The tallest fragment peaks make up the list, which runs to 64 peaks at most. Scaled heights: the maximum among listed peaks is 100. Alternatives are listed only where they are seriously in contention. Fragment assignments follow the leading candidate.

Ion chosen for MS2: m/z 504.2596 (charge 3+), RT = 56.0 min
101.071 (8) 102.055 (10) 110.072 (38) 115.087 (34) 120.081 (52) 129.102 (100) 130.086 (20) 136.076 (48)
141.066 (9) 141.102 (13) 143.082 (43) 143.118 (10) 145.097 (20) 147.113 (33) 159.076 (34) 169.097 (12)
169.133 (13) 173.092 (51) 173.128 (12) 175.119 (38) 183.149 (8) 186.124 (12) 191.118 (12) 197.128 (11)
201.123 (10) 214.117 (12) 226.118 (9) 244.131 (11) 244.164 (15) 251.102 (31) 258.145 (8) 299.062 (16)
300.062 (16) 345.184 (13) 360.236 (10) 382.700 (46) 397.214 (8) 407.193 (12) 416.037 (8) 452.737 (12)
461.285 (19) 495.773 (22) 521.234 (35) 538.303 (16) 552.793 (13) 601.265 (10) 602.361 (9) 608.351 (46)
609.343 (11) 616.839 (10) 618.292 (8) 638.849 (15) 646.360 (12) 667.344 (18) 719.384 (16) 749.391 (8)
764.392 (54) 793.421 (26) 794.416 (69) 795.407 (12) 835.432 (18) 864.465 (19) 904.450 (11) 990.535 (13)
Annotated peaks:
175.119	y1
360.236	y3
461.285	y4
608.351	y5
794.416	y6
990.535	y8
495.773	y8++
552.793	y9++
616.839	y10++
407.193	b3
521.234	b4
618.292	b5
601.265	b5-NH3
251.102	a2
120.081	imm. F
136.076	imm. Y
Rank 1: DYKNPVE[Carbamidomethyl]FTGKR (90%)
Modified residues: carbamidomethylation on E7 | Mass error: -0.4 ppm | Bonds covered: 9 of 11 | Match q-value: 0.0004 | Protein's organism: Mus musculus | Precursor neutral mass: 1509.757 Da | Stretches of unproven order: D1-Y2, G10-K11

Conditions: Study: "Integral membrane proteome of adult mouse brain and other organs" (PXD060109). The sample under study is from Mus musculus. Experimental condition: genotype: wild type; material: bladder; extract: integral membrane fraction (carbonate-extracted); time: adult. Digest: trypsin.